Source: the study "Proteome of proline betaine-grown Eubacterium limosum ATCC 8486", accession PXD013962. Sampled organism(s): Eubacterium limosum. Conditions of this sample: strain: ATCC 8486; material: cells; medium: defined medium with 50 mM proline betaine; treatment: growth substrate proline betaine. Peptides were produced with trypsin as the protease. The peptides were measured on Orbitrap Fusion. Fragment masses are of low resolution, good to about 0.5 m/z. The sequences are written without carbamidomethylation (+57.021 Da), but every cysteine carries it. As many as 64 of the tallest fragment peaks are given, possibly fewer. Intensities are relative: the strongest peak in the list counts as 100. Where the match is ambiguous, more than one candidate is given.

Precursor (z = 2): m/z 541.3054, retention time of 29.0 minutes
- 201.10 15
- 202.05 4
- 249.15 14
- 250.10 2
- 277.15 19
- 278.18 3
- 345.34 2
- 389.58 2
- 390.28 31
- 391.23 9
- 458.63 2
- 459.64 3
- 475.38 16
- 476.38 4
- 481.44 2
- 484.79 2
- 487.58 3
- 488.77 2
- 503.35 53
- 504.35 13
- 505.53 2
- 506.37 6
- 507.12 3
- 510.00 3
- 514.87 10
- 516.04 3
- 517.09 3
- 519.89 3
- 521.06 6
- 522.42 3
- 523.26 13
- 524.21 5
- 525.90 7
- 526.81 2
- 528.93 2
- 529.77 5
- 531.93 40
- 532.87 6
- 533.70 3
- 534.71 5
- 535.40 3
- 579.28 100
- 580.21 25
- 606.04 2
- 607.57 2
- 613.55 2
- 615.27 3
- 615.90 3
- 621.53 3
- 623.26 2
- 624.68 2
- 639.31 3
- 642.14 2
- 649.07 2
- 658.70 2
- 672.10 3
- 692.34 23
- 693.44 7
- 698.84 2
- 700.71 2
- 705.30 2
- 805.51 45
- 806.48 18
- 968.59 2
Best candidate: IYLIPYGSR [0.99]
Modified residues: none
Elemental formula: C52H80N12O13
Calculated mass: 1080.5968 Da
Matched intensity: 70%
Source protein: DNA-directed RNA polymerase subunit beta' (rpoC, A0ABT5US91)
Organism: Eubacterium limosum
Observed mass: 1080.596 Da
Identified fragments: 249.15 is a2; 277.15 is b2; 390.28 is b3; 391.23 is b3 13C; 475.38 is a4; 484.79 is y8++; 503.35 is b4; 504.35 is b4 13C; 531.93 is parent-H2O++; 579.28 is y5; 580.21 is y5 13C; 692.34 is y6; 693.44 is y6 13C; 805.51 is y7; 806.48 is y7 13C; 968.59 is y8